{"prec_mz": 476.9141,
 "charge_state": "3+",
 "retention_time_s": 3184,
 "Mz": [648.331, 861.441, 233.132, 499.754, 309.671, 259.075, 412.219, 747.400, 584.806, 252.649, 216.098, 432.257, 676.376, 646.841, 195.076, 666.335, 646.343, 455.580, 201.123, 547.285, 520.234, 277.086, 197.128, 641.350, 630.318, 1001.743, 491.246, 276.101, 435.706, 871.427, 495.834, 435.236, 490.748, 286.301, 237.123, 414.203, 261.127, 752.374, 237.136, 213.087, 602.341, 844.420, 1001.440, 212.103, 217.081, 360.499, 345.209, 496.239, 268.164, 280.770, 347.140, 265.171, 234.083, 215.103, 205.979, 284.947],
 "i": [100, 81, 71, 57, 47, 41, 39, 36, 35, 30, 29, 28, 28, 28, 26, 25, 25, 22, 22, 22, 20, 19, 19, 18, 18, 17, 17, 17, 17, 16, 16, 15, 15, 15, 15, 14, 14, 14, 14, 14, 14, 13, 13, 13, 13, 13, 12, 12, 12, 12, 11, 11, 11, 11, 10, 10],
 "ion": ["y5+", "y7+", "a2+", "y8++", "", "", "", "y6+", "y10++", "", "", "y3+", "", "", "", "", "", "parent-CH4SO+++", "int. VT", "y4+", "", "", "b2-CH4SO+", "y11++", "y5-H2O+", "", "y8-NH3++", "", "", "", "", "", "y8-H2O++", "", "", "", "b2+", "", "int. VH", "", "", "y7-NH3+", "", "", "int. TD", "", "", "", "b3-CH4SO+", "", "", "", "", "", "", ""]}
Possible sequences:
1. M[+15.9949]LAVHNVTDREK | almost certain
PTMs: oxidation on M1
Chemical formula: C59H101N19O20S
Calculated mass: 1427.7191 Da
Taxon: Chlorobaculum tepidum
Order not fixed by the main ion series: A3-V4, R10-K12

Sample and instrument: Biological source: Chlorobaculum tepidum TLS. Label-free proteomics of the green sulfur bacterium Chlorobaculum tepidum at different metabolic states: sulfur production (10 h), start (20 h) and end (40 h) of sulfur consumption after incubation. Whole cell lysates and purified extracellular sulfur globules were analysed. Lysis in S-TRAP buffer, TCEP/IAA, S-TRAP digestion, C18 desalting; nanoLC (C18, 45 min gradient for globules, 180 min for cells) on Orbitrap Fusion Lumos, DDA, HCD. Experimental condition: material: whole cell lysate; time: 40 hours post incubation. Digestion enzyme: trypsin. Fragmentation type: HCD.